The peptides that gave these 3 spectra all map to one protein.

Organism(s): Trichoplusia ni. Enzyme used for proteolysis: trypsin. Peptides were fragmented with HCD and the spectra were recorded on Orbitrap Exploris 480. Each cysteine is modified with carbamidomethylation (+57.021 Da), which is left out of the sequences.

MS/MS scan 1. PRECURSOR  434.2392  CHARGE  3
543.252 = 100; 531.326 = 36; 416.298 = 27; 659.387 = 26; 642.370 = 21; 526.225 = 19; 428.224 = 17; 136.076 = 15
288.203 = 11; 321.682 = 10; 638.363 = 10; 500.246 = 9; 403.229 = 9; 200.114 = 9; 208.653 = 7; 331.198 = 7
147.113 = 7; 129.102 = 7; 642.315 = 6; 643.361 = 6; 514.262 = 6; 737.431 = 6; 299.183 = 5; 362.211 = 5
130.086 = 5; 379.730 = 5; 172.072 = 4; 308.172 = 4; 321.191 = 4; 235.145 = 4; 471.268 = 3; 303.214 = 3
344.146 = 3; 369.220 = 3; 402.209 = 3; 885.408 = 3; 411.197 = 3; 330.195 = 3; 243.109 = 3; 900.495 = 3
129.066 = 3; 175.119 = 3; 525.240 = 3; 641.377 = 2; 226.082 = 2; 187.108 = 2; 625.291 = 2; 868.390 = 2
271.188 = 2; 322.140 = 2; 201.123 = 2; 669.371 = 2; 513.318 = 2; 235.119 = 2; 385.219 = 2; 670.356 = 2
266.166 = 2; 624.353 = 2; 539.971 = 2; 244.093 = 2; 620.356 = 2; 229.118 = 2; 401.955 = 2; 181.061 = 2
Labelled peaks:
y1 +K 147.113
y2 +R 303.214
y3 +L 416.298
y3^2 208.653
y4 +D 531.326
y4^2 266.166
y5 +Q 659.387
y5^2 330.195
y6^2 +V 379.730
b1 +(carb)-R 200.114
b2 +V 299.183
b3 +E 428.224
b4 +D 543.252
b5 +V 642.315
b7 +QD 885.408
y1-18 129.102
y1-17 130.086
y4-18 513.318
y5-18 641.377
y5-18^2 321.191
y5-17^2 321.682
b3-17 411.197
b4-18 525.240
b4-17 526.225
b5-17 625.291
a2 271.188
VE-28 internal 201.123
VE internal 229.118
QD internal 244.093
VED internal 344.146
DLR internal 385.219
Likeliest peptide: (carb)-RVEDVQDLRK, probability 90%

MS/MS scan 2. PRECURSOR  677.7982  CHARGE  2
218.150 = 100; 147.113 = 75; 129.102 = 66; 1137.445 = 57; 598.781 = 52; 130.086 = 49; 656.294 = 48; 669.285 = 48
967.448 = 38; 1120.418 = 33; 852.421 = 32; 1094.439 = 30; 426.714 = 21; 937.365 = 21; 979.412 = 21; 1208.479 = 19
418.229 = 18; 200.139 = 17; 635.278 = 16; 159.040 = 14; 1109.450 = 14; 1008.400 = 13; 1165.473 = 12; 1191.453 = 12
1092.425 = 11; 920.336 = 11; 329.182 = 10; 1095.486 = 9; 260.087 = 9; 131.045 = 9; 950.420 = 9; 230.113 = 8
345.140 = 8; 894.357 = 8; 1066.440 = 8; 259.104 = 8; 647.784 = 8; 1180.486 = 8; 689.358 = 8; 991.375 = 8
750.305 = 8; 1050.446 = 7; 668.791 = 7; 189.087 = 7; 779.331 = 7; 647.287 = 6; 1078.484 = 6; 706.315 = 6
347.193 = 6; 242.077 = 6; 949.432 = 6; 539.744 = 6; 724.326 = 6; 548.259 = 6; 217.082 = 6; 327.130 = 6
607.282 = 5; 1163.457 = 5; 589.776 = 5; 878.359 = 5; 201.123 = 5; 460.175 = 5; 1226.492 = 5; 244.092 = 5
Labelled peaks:
y1 +K 147.113
y2 +A 218.150
y3 +E 347.193
y4 +A 418.229
y6 +RD 689.358
y7 +Y 852.421
y7^2 426.714
y8 +D 967.448
y9^2 +Q 548.259
y10^2 +T 598.781
b1 +(carb)-D 159.040
b2 +T 260.087
b7 937.365
b8 +A 1008.400
b9 +E 1137.445
b10 +A 1208.479
y1-18 129.102
y1-17 130.086
y2-18 200.139
y2-17 201.123
y3-18 329.182
y8-18 949.432
y8-17 950.420
y9-17 1078.484
y9-17^2 539.744
y10-18^2 589.776
b2-18 242.077
b7-17 920.336
b8-17 991.375
b9-17 1120.418
b10-17 1191.453
a1 131.045
a9 1109.450
a10 1180.486
precursor-18^2 668.791
precursor-17^2 669.285
TQ internal 230.113
QD internal 244.092
TQD-18 internal 327.130
TQD internal 345.140
Likeliest peptide: (carb)-DTQDYRDAEAK, probability 90%

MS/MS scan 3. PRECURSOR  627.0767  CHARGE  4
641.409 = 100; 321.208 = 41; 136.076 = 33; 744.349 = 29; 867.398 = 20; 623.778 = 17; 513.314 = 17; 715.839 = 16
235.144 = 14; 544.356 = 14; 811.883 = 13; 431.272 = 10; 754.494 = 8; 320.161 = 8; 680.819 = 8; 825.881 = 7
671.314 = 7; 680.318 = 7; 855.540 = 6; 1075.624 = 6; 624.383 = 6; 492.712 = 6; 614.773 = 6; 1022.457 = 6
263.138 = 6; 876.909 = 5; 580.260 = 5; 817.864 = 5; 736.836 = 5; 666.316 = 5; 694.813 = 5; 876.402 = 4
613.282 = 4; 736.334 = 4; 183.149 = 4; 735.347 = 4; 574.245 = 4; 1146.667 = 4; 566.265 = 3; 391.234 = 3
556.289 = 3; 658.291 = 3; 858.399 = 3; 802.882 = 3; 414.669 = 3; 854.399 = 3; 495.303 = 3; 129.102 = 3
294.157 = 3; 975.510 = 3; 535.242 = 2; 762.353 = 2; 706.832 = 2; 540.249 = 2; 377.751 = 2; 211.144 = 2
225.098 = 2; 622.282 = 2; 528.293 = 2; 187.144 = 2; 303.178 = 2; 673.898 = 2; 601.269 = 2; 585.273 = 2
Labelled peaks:
y3 +QRK 431.272
y4 +L 544.356
y5 +P 641.409
y5^2 321.208
y6 +L 754.494
y6^2 377.751
y7 +T 855.540
y9 +GY 1075.624
y10 +A 1146.667
y12^2 +SL 673.898
y17^2 975.510
b2 +VY 263.138
b3 +G 320.161
b5 +VH 556.289
b9 1022.457
b10^2 +H 580.260
b11^2 +S 623.778
b12^2 +L 680.318
b13^2 +A 715.839
b14^2 +G 744.349
b15^2 +Y 825.881
b16^2 +T 876.402
y1-18 129.102
y5-17 624.383
b11-18^2 614.773
b12-18^2 671.314
b13-18^2 706.832
b14-18^2 735.347
b16-18^2 867.398
a2 235.144
a5 528.293
LP-28 internal 183.149
LP internal 211.144
HS internal 225.098
GVH internal 294.157
PLQR internal 495.303
immonium Y 136.076
b12^2 iso1 680.819
b16^2 iso1 876.909
Likeliest peptide: VYGVHSTYDHSLAGYTLPLQRK, probability 99%

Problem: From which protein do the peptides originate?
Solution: Ataxin-2-like protein (LOC113495904, A0A7E5VQT9).

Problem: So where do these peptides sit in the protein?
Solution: VYGVHSTYDHSLAGYTLPLQRK (189-210), DTQDYRDAEAK (211-221), RVEDVQDLRK (424-433).

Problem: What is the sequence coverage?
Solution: Of the 905 residues in the protein, the peptides cover 43, or 5%.